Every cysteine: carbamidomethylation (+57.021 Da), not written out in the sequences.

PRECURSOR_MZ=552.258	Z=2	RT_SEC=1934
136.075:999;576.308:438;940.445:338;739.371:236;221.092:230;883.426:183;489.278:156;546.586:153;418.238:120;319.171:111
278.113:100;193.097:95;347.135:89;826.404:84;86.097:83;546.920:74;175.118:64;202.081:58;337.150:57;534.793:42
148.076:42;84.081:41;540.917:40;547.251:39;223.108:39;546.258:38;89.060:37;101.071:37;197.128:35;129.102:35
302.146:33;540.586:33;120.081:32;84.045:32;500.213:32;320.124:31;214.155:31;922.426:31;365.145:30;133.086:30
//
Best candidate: YGGSYSAVSGR (99%)
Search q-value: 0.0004
Protein match: Calcium-activated potassium channel subunit alpha-1 (Kcnma1, Q08460)
Residues: 397-407
Species: Mus musculus
Observed mass: 1102.501 Da
Order taken from the database: S9-G10
Fragment assignments: 136.075 = Y immonium, 175.118 = y1, 193.097 = a2, 202.081 = internal-GGS, 221.092 = b2, 278.113 = b3, 302.146 = y3-NH3, 319.171 = y3, 337.150 = a4, 347.135 = b4-H2O, 365.145 = b4, 418.238 = y4, 489.278 = y5, 576.308 = y6, 739.371 = y7, 826.404 = y8, 883.426 = y9, 940.445 = y10

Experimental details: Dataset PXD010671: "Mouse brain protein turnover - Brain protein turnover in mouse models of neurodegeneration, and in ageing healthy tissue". The biological material was derived from Mus musculus. The peptides result from digestion with trypsin. Note that the data were acquired on Q Exactive with HCD fragmentation.